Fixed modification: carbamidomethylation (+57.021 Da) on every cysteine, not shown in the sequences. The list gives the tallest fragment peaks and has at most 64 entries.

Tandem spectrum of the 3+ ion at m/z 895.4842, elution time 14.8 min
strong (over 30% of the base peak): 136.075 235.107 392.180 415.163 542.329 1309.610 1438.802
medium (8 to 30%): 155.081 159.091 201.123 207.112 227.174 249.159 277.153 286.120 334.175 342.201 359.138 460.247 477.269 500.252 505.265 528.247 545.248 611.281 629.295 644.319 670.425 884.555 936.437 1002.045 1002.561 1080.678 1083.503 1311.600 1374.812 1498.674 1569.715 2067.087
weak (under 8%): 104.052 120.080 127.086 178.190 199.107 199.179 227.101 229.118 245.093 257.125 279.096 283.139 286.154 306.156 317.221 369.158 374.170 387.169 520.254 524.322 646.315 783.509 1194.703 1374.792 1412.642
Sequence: LYDILPGMELTPM(ox)NPVTLKPQGIK (50%); or LYDLLPGMELTPM(ox)NPVTLKPQGIK (50%)
Observed mass: 2683.431 Da
Peak labels (first sequence): {"392.18": "b(3)", "1438.80": "y(13)", "542.33": "y(5)", "136.08": "imm. Y", "415.16": "internal-PGME", "1374.81": "y(13)-CH4SO", "2067.09": "y(19)", "505.27": "b(4)", "1080.68": "y(10)", "249.16": "a(2)", "629.30": "internal-PGMELT", "528.25": "internal-PGMEL", "277.15": "b(2)", "670.43": "y(6)", "884.56": "y(8)", "477.27": "a(4)", "201.12": "internal-VT", "342.20": "internal-DIL", "286.12": "internal-PGM", "227.17": "internal-IL", "359.14": "internal-PM(ox)N", "155.08": "internal-PG", "1194.70": "y(11)", "279.10": "internal-YD", "199.18": "internal-IL-CO", "229.12": "internal-DI", "127.09": "internal-PG-CO", "199.11": "internal-TP", "374.17": "b(3)-H2O", "317.22": "y(3)", "283.14": "internal-PQG", "783.51": "y(7)", "104.05": "imm. M", "245.09": "internal-PM(ox)"}

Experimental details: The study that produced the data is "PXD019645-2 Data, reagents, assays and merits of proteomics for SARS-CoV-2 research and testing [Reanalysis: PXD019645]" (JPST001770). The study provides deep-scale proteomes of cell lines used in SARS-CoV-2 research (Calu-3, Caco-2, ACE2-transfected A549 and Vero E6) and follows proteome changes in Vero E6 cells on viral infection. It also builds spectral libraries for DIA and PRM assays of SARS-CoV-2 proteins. Proteins were cut into peptides with trypsin. Tandem mass spectra were obtained on Orbitrap Fusion Lumos.